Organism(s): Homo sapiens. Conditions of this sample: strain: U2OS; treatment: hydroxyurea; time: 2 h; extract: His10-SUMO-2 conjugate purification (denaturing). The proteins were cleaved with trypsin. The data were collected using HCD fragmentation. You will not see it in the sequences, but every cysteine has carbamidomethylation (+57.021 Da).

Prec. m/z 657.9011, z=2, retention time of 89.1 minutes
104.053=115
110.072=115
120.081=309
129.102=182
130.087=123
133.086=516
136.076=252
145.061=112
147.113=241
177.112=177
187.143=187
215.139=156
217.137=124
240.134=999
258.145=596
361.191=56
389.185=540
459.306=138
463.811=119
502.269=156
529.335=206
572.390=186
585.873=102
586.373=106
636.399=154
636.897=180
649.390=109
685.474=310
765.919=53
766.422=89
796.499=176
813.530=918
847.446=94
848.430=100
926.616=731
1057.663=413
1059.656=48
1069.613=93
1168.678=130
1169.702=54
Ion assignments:
| m/z | ion |
|---|---|
| 147.113 | y1 |
| 459.306 | y4 |
| 572.390 | y5 |
| 685.474 | y6 |
| 813.530 | y7 |
| 926.616 | y8 |
| 463.811 | y8++ |
| 1057.663 | y9 |
| 529.335 | y9++ |
| 585.873 | y10++ |
| 145.061 | b1 |
| 258.145 | b2 |
| 389.185 | b3 |
| 502.269 | b4 |
| 1069.613 | b9 |
| 1168.678 | b10 |
| 129.102 | y1-H2O |
| 130.087 | y1-NH3 |
| 796.499 | y7-NH3 |
| 240.134 | b2-H2O |
| 361.191 | a3 |
| 649.390 | parent-NH3++ |
| 104.053 | M immonium |
| 586.373 | y10++ isotope |
Candidates: {"[Carbamyl]-TLMIQLLRGVK": 0.99}
Calculated mass: 1313.7853 Da
Share of listed intensity explained: 72%
Observed mass: 1313.788 Da